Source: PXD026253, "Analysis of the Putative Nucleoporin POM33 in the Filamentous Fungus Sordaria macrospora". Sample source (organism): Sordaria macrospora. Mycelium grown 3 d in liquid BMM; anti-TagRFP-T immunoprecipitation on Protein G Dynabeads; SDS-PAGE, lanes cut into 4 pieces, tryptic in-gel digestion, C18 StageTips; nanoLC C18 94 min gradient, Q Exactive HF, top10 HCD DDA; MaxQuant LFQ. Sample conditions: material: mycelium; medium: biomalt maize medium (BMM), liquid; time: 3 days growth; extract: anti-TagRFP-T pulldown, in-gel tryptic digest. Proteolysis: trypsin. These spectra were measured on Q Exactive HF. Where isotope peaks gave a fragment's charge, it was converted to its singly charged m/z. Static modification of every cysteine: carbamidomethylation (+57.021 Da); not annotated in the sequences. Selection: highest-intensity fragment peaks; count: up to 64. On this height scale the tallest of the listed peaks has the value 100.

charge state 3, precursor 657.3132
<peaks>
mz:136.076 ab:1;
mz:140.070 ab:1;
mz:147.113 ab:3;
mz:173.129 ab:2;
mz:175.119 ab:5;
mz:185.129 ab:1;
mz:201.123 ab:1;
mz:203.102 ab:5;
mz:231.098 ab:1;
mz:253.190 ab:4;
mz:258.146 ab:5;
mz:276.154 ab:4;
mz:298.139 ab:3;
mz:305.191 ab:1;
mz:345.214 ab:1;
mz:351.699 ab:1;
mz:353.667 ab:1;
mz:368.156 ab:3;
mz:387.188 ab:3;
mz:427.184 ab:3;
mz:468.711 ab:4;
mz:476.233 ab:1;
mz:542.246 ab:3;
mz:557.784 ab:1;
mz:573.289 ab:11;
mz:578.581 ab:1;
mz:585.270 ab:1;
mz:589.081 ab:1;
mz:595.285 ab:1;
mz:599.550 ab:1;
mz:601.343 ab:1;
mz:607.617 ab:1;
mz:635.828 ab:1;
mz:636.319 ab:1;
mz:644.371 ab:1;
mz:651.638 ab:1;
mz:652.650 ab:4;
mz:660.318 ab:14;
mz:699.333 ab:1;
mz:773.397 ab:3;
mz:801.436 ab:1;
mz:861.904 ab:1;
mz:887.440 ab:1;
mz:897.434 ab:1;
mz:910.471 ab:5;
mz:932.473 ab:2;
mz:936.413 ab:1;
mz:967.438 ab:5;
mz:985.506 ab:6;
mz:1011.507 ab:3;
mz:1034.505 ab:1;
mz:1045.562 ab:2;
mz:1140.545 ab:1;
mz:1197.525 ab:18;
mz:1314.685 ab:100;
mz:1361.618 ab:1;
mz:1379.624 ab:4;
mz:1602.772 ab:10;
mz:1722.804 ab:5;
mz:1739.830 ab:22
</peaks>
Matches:
* TEHARPEDFNISPAEEK (confidence 0.99)
Modified residues: none
Monoisotopic mass: 1968.9177 Da
Mass error: +0.0 ppm
Protein match: Major facilitator superfamily (MFS) profile domain-containing protein (SMACR_03677, A0A8S8ZW77)
Residues: 49-65
Observed mass: 1968.918 Da
Fragment matches:
<peaks>
mz:136.076 ab:1 ?;
mz:140.070 ab:1 ?;
mz:147.113 ab:3 y_1;
mz:173.129 ab:2 int(IS-CO);
mz:175.119 ab:5 ?;
mz:185.129 ab:1 ?;
mz:201.123 ab:1 int(IS);
mz:203.102 ab:5 y_3 2+;
mz:231.098 ab:1 b_2;
mz:253.190 ab:4 ?;
mz:258.146 ab:5 y_2-H2O;
mz:276.154 ab:4 y_2;
mz:298.139 ab:3 int(PAE);
mz:305.191 ab:1 ?;
mz:345.214 ab:1 ?;
mz:351.699 ab:1 ?;
mz:353.667 ab:1 ?;
mz:368.156 ab:3 b_3;
mz:387.188 ab:3 y_3-H2O;
mz:427.184 ab:3 int(PAEE);
mz:468.711 ab:4 b_8 2+;
mz:476.233 ab:1 y_4;
mz:542.246 ab:3 b_9 2+;
mz:557.784 ab:1 ?;
mz:573.289 ab:11 y_5;
mz:578.581 ab:1 ?;
mz:585.270 ab:1 ?;
mz:589.081 ab:1 ?;
mz:595.285 ab:1 ?;
mz:599.550 ab:1 ?;
mz:601.343 ab:1 ?;
mz:607.617 ab:1 ?;
mz:635.828 ab:1 ?;
mz:636.319 ab:1 ?;
mz:644.371 ab:1 ?;
mz:651.638 ab:1 parent-NH3 3+;
mz:652.650 ab:4 ?;
mz:660.318 ab:14 y_6;
mz:699.333 ab:1 b_12 2+;
mz:773.397 ab:3 y_7;
mz:801.436 ab:1 ?;
mz:861.904 ab:1 y_15-NH3 2+;
mz:887.440 ab:1 y_8;
mz:897.434 ab:1 ?;
mz:910.471 ab:5 ?;
mz:932.473 ab:2 ?;
mz:936.413 ab:1 b_8;
mz:967.438 ab:5 ?;
mz:985.506 ab:6 ?;
mz:1011.507 ab:3 ?;
mz:1034.505 ab:1 y_9;
mz:1045.562 ab:2 ?;
mz:1140.545 ab:1 ?;
mz:1197.525 ab:18 b_10;
mz:1314.685 ab:100 ?;
mz:1361.618 ab:1 ?;
mz:1379.624 ab:4 b_12-H2O;
mz:1602.772 ab:10 y_14;
mz:1722.804 ab:5 y_15-NH3;
mz:1739.830 ab:22 y_15
</peaks>